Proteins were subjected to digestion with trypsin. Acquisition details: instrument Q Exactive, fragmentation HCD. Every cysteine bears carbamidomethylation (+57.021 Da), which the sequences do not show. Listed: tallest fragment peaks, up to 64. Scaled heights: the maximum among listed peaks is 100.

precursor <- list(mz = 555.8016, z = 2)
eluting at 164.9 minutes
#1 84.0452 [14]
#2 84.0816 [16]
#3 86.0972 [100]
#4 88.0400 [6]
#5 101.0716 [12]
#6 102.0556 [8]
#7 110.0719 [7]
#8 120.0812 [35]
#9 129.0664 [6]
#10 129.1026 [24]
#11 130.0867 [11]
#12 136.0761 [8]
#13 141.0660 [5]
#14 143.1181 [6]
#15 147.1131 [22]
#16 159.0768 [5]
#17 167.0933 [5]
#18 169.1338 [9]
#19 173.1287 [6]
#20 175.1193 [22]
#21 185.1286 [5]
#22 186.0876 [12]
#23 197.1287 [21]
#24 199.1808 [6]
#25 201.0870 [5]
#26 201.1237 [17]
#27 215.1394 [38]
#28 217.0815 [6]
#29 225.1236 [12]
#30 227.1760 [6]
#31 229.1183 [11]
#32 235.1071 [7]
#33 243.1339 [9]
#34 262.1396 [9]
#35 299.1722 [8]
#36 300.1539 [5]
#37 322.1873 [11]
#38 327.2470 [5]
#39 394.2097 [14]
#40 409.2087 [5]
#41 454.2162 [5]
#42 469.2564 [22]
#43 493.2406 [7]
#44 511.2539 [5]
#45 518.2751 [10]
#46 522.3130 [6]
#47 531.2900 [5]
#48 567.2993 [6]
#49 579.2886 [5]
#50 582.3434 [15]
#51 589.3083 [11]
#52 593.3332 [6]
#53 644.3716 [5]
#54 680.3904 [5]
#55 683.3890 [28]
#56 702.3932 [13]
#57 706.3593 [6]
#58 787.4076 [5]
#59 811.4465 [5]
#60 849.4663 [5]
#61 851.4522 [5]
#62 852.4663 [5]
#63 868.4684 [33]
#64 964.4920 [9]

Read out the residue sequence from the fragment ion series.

Precursor neutral mass is 1109.589 Da (m/z 555.8016, charge state 2+).

With water plus a proton (19.018) as the starting point, the y ladder from the C-terminus reads:
y1 175.1193: +156.1015 = R
y2 322.1873: +147.0680 = F
y3 469.2564: +147.0691 = F
y4 582.3434: +113.0870 = L/I
y5 683.3890: +101.0456 = T
y6 811.4465: +128.0575 = Q
y7 868.4684: +57.0219 = G
Intact peptide (MH+) less the final y ion: 242.13 = a gap that may be E + L/I, or K + N (this step gives no order)

From a start of one proton (1.007), the b ions read from the N-terminal end:
b2 243.1339: +242.1266 = a gap that may be E + L/I, or K + N (this step gives no order)
b3 300.1539: +57.0200 = G

Combined: [242.1266 Da]GQTLFFR. These steps give only the mass of each gap. L stands for leucine or isoleucine, which have the same mass.

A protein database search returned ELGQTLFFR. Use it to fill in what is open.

Gap 242.1266 -> EL (242.127)
The whole peptide comes to 1109.587 Da, against 1109.589 measured.

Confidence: almost certain
Fragment annotation:
L/I immonium: 86.0972
a2: 215.1394
F immonium: 120.0812
y7: 868.4684
y5: 683.3890
y3: 469.2564
y1: 175.1193
y4: 582.3434
E-H2O immonium: 84.0452
internal GQ: 186.0876
Q immonium: 101.0716
b2-H2O: 225.1236
y2: 322.1873
b2: 243.1339
a1: 102.0556
internal LGQ: 299.1722
b3: 300.1539
b5-H2O: 511.2539
y6: 811.4465